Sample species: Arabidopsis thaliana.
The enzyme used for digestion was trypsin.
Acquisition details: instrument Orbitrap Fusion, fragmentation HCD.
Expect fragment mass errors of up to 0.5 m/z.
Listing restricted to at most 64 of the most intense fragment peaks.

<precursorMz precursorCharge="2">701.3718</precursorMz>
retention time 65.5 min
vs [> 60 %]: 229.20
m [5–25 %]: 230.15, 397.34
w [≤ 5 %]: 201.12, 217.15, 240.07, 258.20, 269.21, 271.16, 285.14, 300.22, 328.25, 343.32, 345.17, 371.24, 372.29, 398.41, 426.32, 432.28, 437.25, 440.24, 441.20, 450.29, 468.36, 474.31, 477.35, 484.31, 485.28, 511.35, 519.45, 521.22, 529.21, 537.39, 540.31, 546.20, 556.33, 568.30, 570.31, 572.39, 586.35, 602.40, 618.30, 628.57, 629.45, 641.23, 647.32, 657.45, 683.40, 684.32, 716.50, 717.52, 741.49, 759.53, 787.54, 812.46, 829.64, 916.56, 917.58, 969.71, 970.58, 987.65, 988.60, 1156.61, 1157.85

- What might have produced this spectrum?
  SIGINSFGASAPAPL (prob. 99%)

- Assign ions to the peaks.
  201.12 [b2], 229.20 [y2], 258.20 [b3], 300.22 [y3], 343.32 [a4], 397.34 [y4], 398.41 [y4 M+1], 485.28 [b5], 683.40 [y8], 684.32 [y8 M+1], 916.56 [b10-H2O], 917.58 [b10-H2O M+1], 987.65 [b11-H2O], 1156.61 [b13-NH3]